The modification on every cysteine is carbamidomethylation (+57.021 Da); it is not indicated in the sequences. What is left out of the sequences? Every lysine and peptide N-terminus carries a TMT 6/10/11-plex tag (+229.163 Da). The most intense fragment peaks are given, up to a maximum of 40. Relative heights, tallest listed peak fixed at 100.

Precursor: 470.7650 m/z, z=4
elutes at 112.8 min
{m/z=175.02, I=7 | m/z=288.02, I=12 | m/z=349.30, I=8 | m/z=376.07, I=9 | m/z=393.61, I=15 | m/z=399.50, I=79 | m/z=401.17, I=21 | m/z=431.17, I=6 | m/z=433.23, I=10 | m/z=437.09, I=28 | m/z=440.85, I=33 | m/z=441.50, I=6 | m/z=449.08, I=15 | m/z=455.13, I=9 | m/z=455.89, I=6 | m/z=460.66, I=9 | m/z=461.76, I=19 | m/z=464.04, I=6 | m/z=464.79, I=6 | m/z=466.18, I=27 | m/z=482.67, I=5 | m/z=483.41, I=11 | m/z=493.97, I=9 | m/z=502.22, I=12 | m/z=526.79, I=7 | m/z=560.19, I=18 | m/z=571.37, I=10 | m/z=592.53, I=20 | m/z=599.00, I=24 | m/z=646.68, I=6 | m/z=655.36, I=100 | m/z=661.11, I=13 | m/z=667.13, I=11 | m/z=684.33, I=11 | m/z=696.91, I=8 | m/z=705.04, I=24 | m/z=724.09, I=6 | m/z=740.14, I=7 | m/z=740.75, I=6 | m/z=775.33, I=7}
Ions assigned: 175.02 is y(1)+; 288.02 is y(2)+; 349.30 is b(4)++; 399.50 is b(8)+++; 401.17 is y(3)+; 440.85 is y(11)+++; 449.08 is y(8)++; 455.13 is y(4)-NH3+; 466.18 is prec-H2O++++; 493.97 is b(11)+++; 526.79 is y(9)++; 560.19 is b(3)+; 571.37 is y(5)+; 592.53 is y(10)++; 599.00 is b(8)++; 655.36 is b(9)++; 661.11 is y(11)++; 684.33 is y(6)+; 705.04 is b(10)++; 740.14 is b(11)++
Best match: NTDHMRPDIVALLR 0.99
Chemical formula: C78[13C]4H139N24[15N]O23S
Monoisotopic mass: 1879.0301 Da
Matched intensity: 70%
Cleavages seen: 10 of 13
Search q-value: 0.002

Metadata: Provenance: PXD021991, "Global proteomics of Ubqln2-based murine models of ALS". The study's record names Homo sapiens and Mus musculus. Sample conditions: material: hippocampus; tmt channels: Ubqln2 knockout and wild type littermates mixed; method: TMT10-plex SPS-MS3, Orbitrap Fusion; fraction: 9. Proteolysis: trypsin. MS2 fragmentation method: CID. The fragment scans are low resolution (about ±0.5 m/z).